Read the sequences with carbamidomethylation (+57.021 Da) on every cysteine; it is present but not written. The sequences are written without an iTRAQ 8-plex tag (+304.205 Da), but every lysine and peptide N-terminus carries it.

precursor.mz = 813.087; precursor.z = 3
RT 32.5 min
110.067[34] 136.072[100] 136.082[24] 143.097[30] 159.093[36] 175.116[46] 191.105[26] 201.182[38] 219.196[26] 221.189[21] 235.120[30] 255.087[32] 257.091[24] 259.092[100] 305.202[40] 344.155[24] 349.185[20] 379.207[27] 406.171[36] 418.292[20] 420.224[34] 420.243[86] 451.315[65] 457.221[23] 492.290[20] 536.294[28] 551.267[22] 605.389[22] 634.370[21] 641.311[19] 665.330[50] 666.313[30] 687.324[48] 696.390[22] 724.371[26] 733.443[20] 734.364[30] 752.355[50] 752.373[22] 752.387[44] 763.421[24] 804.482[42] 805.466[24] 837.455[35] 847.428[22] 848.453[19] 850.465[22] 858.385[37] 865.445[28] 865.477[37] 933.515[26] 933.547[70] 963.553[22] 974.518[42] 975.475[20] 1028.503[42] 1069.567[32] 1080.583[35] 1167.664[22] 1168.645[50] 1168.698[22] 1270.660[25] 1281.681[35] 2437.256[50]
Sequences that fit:
  DMNSLYQNPHEAQLLFGR	0.99
Elemental formula: C100[13C]7H165N30[15N]O32S
Calculated monoisotopic mass: 2436.2163 Da
Matched intensity: 25%
Bond coverage: 13 of 17
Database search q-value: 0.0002
Measured neutral mass: 2436.239 Da
Peak identities: 175.116 [y1], 379.207 [y3], 420.243 [b1], 492.290 [y4], 605.389 [y5], 665.330 [b3], 733.443 [y6], 752.355 [b4], 804.482 [y7], 837.455 [a5], 847.428 [b5-H2O], 865.445 [b5], 933.515 [y8], 1028.503 [b6], 1281.681 [y11]

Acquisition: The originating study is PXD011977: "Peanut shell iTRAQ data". This one is from Arachis hypogaea. iTRAQ-labelled peptides pooled, fractionated by high-pH (pH 9.8) reversed-phase HPLC on a Prominence system, fractions analysed on a TripleTOF 5600. Experimental condition: run type: fraction series; material: shell; extract: high-pH reversed-phase peptide fraction; itraq channels: mixed treatment conditions. Digestion protease: trypsin. Spectrometer: TripleTOF 5600.